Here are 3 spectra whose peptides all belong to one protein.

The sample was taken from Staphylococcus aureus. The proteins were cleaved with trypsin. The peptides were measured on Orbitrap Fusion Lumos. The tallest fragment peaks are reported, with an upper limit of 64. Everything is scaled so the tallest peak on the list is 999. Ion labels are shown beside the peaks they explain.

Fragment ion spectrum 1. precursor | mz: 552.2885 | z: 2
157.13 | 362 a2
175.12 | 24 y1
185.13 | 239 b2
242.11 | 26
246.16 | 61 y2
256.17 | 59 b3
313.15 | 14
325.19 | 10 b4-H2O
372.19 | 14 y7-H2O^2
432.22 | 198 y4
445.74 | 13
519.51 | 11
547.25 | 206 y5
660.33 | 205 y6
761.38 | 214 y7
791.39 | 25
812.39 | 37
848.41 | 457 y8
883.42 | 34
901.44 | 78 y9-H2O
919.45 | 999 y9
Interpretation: AIASTIDGEAR 99%

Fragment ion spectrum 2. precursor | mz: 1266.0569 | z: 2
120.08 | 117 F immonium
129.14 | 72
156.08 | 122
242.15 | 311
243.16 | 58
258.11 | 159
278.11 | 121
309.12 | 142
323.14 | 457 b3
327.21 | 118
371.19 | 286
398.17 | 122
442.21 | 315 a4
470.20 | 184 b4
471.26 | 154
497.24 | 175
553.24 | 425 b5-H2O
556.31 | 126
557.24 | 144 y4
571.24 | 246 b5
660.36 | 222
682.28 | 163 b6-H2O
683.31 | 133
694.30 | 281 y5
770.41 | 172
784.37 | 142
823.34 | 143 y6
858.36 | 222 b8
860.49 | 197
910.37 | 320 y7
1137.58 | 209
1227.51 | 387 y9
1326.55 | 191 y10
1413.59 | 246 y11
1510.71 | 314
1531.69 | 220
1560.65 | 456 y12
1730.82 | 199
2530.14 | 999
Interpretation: [Gln->pyro-Glu]-QPNFTETGIFSVMWSEHC[Carbamidomethyl]SYK 99%

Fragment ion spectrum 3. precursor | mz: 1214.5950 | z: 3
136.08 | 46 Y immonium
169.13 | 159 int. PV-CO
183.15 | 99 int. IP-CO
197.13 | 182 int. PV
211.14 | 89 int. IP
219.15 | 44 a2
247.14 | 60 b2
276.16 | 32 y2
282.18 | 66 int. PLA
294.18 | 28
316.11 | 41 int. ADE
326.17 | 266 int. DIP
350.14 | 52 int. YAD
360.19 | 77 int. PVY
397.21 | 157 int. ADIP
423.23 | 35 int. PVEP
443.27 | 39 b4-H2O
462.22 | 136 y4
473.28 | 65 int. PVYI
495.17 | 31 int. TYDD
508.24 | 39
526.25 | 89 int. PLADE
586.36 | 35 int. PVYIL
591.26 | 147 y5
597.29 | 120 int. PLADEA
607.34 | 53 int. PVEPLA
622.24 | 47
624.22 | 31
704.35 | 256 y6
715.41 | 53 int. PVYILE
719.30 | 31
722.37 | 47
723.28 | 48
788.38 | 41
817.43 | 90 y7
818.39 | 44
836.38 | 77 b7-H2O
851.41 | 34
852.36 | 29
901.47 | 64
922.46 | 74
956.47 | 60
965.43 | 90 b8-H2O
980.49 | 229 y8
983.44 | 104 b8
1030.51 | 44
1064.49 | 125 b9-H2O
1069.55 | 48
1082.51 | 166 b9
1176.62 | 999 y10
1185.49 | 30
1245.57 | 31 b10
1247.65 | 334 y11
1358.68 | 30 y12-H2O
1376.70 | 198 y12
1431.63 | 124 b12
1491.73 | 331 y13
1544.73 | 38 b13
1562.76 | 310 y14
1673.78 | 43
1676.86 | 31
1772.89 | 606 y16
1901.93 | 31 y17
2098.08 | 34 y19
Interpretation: FVLTYDDEVYADIPVEPLADEAPVYILEGEEK 99%

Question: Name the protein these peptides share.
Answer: Phosphoribosylformylglycinamidine synthase subunit PurL (purL, P65900).

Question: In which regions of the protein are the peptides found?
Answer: QPNFTETGIFSVMWSEHCSYK (38-58), FVLTYDDEVYADIPVEPLADEAPVYILEGEEK (357-388), AIASTIDGEAR (452-462).

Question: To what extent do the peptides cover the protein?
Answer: The peptides cover 64 of the 729 residues, i.e. 9%.